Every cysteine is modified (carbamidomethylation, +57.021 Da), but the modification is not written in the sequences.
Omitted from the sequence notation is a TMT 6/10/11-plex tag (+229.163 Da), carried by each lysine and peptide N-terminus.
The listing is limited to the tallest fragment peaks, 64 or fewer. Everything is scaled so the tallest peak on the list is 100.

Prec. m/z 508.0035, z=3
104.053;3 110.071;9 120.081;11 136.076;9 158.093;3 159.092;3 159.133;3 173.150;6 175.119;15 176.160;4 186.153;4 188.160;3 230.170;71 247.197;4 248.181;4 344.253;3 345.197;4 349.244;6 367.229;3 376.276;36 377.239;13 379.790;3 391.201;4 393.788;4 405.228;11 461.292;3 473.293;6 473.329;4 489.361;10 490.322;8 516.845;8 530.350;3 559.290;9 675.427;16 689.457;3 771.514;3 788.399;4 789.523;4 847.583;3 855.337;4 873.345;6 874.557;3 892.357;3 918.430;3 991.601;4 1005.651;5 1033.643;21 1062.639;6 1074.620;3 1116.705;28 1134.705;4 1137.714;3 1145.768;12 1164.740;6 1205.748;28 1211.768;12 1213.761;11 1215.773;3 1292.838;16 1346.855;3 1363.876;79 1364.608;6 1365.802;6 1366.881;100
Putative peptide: FIKGEIK
P(correct): 98%
Could also be: none
Elemental formula: C64[13C]12H127N12[15N]3O16
Calculated mass: 1520.9899 Da
Mass error: -0.8 ppm
Explained intensity: 31%
Cleavages seen: 5 of 6
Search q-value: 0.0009
Observed mass: 1520.989 Da
What each peak is: 376.276 y1; 489.361 y2; 675.427 y4; 516.845 y5^2; 1145.768 y6; 377.239 b1; 490.322 b2; 847.583 b3; 1033.643 b5; 349.244 a1; 1005.651 a5; 120.081 Imm-F; 230.170 cleaved tag

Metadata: The analysed material came from Homo sapiens. Recorded for this sample: material: esophageal biopsy; multiplexed: Barrett's esophagus, paired adjacent normal and non-Barrett's control biopsies. The proteins underwent trypsin digestion. The instrument used was Q Exactive HF-X. Fragments with a clear isotope pattern were recalculated as singly charged ions.